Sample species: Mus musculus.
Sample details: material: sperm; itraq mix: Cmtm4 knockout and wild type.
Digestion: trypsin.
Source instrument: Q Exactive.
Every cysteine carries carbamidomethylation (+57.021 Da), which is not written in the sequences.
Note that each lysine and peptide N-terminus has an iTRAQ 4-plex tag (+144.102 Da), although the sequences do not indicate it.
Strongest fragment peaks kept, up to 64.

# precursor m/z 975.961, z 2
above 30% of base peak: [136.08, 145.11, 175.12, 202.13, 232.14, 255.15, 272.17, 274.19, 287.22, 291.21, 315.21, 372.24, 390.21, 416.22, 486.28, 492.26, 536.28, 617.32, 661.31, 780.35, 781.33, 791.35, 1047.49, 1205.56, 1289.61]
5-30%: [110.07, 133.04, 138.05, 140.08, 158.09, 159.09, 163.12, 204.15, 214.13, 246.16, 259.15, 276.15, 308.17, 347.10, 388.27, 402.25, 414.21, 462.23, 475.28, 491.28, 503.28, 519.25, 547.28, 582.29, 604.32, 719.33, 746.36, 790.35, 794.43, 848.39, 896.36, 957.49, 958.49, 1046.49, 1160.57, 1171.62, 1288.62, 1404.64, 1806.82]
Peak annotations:
* 133.04 = immonium C(cam)
* 136.08 = immonium Y
* 145.11 = cleaved tag
* 158.09 = y1-NH3
* 175.12 = y1
* 202.13 = b1
* 255.15 = y2-NH3
* 272.17 = y2
* 287.22 = a2
* 315.21 = b2
* 347.10 = internal CEG
* 372.24 = b3
* 475.28 = a4
* 492.26 = y4
* 503.28 = b4
* 617.32 = b5
* 746.36 = b6
* 781.33 = y6
* 790.35 = y13^2
* 896.36 = y7
* 1205.56 = y10
Top hit: GIGMNEPLVDCEGYPR
Estimated probability: 99%
Alternative assignments: none found
Modified residues: only the fixed ones
Chemical formula: C80[13C]3H131N22[15N]O27S2
Theoretical neutral mass: 1949.9097 Da
Share of listed intensity explained: 47%
Bonds covered: 11 of 15
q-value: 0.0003
From protein: 26S proteasome non-ATPase regulatory subunit 9 (Psmd9, Q9CR00)
Precursor neutral mass: 1949.907 Da
Order not fixed by the main ion series: P7-V9, C11-E12, G13-Y14